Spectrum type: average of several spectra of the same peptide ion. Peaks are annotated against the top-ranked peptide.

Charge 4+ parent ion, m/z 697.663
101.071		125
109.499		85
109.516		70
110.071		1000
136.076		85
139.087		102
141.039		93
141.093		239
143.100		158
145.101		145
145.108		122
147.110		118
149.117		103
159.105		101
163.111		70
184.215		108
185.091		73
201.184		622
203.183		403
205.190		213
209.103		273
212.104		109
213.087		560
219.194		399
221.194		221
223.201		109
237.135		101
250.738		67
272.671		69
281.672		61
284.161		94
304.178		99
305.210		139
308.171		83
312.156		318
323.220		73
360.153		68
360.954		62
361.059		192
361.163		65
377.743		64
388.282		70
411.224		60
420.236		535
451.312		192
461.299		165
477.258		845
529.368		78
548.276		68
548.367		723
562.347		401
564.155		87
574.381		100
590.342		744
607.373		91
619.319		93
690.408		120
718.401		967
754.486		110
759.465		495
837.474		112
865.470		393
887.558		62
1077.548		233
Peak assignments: 451.312 [y1+ +K(+304.21)]; 548.367 [y2+ +P]; 759.465 [y4+ +PN]; 420.236 [b1+ +(+304.21)-D]; 477.258 [b2+ +G]; 590.342 [b3+ +I]; 718.401 [b4+ +Q]; 865.470 [b5+ +F]; 1077.548 [b7+ +PD]; 562.347 [a3+]; 690.408 [a4+]; 837.474 [a5+]; 185.091 [int(PD-CO)]; 209.103 [int(HA)]; 212.104 [int(PN)]; 213.087 [int(PD)]; 237.135 [int(VH)]; 308.171 [int(VHA)]; 312.156 [int(PDV)]; 360.153 [int(FPD)]; 411.224 [int(PDVV)]; 548.276 [int(PDVVH)]; 619.319 [int(PDVVHA)]; 754.486 [int(HALK(+304.21))]; 101.071 [immonium Q]; 110.071 [immonium H]; 305.210 [cleaved tag]
Best hit: (+304.21)-DGIQFPDVVHALK(+304.21)PNPK(+304.21) (prob. 0.99)
Modifications: an iTRAQ 8-plex tag on the N-terminus, an iTRAQ 8-plex tag on K13 and an iTRAQ 8-plex tag on K17; Calculated monoisotopic mass: 2786.6211 Da; Source protein: Catalase-3 (CAT3, Q42547); Residues: 147-163; Taxon: Arabidopsis thaliana; Residues whose order the peaks leave open: P6-D7, V8-K13, P14-N15

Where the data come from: The sample comes from Arabidopsis thaliana. The peptide ions were fragmented by HCD.